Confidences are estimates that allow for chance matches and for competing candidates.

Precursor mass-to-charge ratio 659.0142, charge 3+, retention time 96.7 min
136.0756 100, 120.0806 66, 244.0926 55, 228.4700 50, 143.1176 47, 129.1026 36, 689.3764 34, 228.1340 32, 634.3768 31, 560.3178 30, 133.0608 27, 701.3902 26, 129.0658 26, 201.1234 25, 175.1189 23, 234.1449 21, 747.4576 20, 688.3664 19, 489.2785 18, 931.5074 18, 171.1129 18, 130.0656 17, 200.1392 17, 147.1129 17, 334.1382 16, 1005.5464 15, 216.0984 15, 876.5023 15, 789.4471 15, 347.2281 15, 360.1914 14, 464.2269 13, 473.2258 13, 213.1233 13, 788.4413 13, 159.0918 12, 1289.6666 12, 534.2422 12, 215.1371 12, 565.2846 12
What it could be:
1. GIYSSSVYLEEISSIISK - very likely, 90%
Modified residues: none; Molecular formula: C89H143N19O31; Theoretical neutral mass: 1974.0197 Da; Error: +0.5 ppm; Intensity explained: 34%; Measured neutral mass: 1974.021 Da; Residues the ladder does not order: G1-I2, Y3-L9, S13-I15
Ions assigned:
y1-H2O	129.1026
Y immonium	136.0756
a2	143.1176
y1	147.1129
b2	171.1129
y2	234.1449
y3	347.2281
y6	634.3768
y7	747.4576
y8	876.5023
y9	1005.5464

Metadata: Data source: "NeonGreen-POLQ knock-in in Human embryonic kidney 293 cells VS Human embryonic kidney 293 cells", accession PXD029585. Organism(s): Homo sapiens. Experimental condition: strain: HEK-293T; material: nuclear extract; extract: mNeonGreen-Trap immunoprecipitation. Proteins were proteolysed with trypsin. These are HCD spectra acquired on Orbitrap Exploris 480.